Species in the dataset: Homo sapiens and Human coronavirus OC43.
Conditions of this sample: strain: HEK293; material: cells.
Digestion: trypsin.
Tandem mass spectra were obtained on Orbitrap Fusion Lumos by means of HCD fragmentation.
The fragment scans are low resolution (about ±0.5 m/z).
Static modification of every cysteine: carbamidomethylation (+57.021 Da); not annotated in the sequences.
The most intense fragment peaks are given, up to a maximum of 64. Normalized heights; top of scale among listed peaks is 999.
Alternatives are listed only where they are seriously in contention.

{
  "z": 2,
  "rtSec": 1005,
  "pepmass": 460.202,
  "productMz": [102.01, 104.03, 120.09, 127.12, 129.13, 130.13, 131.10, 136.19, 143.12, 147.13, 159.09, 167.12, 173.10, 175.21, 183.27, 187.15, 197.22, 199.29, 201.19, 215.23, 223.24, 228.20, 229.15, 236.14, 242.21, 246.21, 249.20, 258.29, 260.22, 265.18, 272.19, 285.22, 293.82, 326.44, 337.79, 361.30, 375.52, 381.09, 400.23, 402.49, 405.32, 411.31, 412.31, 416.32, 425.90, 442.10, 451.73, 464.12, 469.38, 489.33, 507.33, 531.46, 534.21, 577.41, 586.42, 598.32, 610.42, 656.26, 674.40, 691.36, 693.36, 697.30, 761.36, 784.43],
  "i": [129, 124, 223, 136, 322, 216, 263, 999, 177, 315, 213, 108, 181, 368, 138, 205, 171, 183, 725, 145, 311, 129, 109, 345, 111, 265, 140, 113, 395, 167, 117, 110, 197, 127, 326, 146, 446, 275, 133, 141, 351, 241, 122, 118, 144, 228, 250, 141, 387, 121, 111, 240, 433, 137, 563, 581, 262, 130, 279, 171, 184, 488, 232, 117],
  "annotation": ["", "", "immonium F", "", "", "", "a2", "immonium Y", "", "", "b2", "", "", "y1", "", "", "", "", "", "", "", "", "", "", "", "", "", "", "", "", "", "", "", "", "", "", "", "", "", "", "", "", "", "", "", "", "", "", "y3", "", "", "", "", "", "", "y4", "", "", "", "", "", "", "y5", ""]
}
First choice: ASYEFM[Oxidation]R
Reliability: 0.60
Also possible: ADENDEVK (0.10); something else (0.30)
Precursor neutral mass: 918.389 Da